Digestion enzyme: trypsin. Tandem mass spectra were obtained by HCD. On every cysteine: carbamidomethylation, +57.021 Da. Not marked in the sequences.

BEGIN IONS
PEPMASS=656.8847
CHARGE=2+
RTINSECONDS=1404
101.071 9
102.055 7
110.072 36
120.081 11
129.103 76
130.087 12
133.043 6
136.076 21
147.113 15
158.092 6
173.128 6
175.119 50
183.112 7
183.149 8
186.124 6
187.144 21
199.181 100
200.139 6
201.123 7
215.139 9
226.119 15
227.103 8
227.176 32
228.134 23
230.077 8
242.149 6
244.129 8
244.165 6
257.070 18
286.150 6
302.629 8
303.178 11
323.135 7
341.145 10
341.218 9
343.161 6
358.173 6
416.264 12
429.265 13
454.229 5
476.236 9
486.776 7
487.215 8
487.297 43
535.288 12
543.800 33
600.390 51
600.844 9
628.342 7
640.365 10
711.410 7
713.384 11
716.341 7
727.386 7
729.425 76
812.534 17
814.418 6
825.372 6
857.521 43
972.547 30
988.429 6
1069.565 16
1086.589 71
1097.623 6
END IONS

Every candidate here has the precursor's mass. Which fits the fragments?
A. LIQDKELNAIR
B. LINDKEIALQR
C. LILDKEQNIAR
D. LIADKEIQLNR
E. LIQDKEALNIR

Chosen: B (LINDKEIALQR).

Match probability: 99%
Matched peaks: 101.071 imm Q, 102.055 imm E, 158.092 y1-NH3, 175.119 y1, 199.181 a2, 200.139 int. IN-CO, 227.176 b2, 228.134 int. IN, 230.077 int. ND, 242.149 int. LQ, 244.129 int. DK, 286.150 y2-NH3, 303.178 y2, 341.218 b3, 343.161 int. IND, 358.173 int. NDK, 416.264 y3, 429.265 y7++, 486.776 y8++, 487.215 int. NDKE, 487.297 y4, 535.288 y9-NH3++, 543.800 y9++, 711.410 y6-H2O, 713.384 b6, 729.425 y6, 857.521 y7, 972.547 y8, 1069.565 y9-NH3, 1086.589 y9